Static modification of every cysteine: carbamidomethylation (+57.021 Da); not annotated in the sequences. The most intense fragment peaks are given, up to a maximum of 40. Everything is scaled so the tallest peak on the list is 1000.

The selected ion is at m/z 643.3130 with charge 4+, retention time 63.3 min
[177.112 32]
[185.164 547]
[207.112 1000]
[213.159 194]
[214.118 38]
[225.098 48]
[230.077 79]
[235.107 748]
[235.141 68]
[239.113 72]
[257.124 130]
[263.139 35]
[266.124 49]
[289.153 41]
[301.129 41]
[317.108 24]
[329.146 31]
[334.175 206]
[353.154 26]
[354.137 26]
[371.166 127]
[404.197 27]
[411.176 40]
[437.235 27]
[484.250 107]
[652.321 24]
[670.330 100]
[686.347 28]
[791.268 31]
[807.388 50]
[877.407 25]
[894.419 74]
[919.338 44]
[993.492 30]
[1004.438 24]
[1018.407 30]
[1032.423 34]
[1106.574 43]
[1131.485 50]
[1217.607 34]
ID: AYVIVNDSCYHQLVTHWLNTH [90%]
Modifications: only the fixed ones; Formula: C116H168N32O33S; Calculated monoisotopic mass: 2569.2172 Da; Precursor error: +2.2 ppm; Share of listed intensity explained: 86%; Backbone bonds with an ion: 7 of 20; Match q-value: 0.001; Observed mass: 2569.223 Da
Peak identities:
- VI-CO internal, 185.164
- a2, 207.112
- VI internal, 213.159
- VN internal, 214.118
- ND internal, 230.077
- b2, 235.107
- YV-CO internal, 235.141
- y2-H2O, 239.113
- y2, 257.124
- YV internal, 263.139
- HQ internal, 266.124
- YH internal, 301.129
- NDS internal, 317.108
- VND internal, 329.146
- b3, 334.175
- y3-H2O, 353.154
- y3-NH3, 354.137
- y3, 371.166
- y6(2+), 404.197
- y4, 484.250
- y5-H2O, 652.321
- y5, 670.330
- y6, 807.388

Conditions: Digestion was done with trypsin. The technique used to fragment the peptides was HCD.